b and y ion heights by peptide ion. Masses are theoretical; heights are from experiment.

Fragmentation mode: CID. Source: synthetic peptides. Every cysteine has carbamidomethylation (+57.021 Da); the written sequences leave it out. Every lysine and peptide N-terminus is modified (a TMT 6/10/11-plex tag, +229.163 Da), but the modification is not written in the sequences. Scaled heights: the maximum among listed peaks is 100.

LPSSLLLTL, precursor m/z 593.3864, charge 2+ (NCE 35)
233.150 42 y2
343.254 11 b1
346.234 11 y3
459.318 11 y4
727.455 21 b5
840.539 58 b6
843.519 11 y8
953.623 100 b7

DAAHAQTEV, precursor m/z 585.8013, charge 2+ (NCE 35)
312.669 9 b4 2+
345.197 2 b1
348.177 10 y3
412.217 48 b6 2+
416.234 1 b2
462.740 26 b7 2+
476.235 2 y4
487.271 8 b3
527.262 100 b8 2+
547.272 3 y5
624.330 19 b4
684.331 3 y6
695.367 16 b5
823.426 9 b6
826.405 1 y8

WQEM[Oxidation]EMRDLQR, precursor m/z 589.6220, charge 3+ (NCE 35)
409.719 100 y6 2+
416.262 50 y3
544.308 17 b2
547.758 33 y8 2+
673.351 33 b3
676.302 83 b8 2+
732.844 33 b9 2+
796.874 33 b10 2+
949.429 17 b5

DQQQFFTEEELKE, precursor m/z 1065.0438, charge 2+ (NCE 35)
345.197 17 b1
473.256 17 b2
503.269 1 y6 2+
505.318 13 y2
601.314 14 b3
618.402 20 y3
729.373 34 b4
747.445 22 y4
828.920 6 y11 2+
876.441 52 b5
892.949 11 y12 2+
991.517 100 b12 2+
1005.530 17 y6
1023.510 29 b6
1106.578 29 y7
1124.557 10 b7
1253.600 39 b8
1382.643 17 b9
1400.715 17 y9
1511.685 21 b10
1528.773 7 y10
1624.769 10 b11
1656.832 6 y11
1784.890 4 y12

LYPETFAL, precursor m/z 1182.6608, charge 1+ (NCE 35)
343.254 16 b1
506.318 100 b2
603.370 3 b3
677.350 18 y6
732.413 36 b4
833.461 30 b5
840.414 20 y7
980.529 33 b6
1051.566 29 b7

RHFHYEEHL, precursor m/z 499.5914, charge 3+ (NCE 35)
269.161 4 y2
386.271 2 b1
398.203 5 y3
404.232 6 b4 2+
485.764 6 b5 2+
487.722 4 y7 2+
550.285 37 b6 2+
556.251 2 y8 2+
614.807 100 b7 2+
670.399 5 b3
683.336 47 b8 2+
690.309 1 y5